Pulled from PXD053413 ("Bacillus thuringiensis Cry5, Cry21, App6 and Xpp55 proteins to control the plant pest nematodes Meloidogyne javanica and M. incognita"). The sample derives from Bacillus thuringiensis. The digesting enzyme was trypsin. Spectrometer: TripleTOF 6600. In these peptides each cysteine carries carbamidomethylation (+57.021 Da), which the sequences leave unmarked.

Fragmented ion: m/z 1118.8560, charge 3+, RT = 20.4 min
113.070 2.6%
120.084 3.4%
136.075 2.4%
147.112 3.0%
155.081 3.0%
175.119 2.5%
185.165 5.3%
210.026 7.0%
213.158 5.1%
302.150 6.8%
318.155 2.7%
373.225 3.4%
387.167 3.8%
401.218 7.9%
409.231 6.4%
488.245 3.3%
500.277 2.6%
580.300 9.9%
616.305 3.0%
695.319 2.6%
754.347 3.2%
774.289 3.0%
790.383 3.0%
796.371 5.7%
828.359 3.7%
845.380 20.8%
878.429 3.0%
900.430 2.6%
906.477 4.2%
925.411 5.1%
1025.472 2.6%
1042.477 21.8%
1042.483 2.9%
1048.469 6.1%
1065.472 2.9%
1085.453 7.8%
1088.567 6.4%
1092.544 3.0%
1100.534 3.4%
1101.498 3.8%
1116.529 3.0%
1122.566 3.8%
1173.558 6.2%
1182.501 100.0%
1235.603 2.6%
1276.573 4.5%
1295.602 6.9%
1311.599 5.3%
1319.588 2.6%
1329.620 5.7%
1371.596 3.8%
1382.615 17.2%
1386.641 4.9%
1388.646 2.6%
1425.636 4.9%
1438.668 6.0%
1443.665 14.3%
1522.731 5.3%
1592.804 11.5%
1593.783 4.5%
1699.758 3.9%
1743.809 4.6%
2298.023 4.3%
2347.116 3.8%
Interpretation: VIPGFVSQGGDPTGTGAGGPGYSIPCETDGNPHR [90%]
Mods: only the fixed ones; Calculated mass: 3353.5371 Da; Mass error: +2.7 ppm; Bonds covered: 14 of 33; Neutral mass: 3353.546 Da; Order not fixed by the main ion series: V1-I2, P3-V6, S7-D11, P12-G19, P20-Y22, G30-N31, P32-H33
Ions assigned: {"Y immonium": 136.075, "int PG": 155.081, "y1": 175.119, "a2": 185.165, "b2": 213.158, "int PGF": 302.150, "int PGFV": 401.218, "y3": 409.231, "y5": 580.300, "y6": 695.319, "y7": 796.371, "y8": 925.411, "y9": 1085.453, "y10": 1182.501, "y11": 1295.602, "y27-NH3(2+)": 1319.588, "y28(2+)": 1371.596, "y12": 1382.615, "y15": 1699.758, "y23": 2298.023}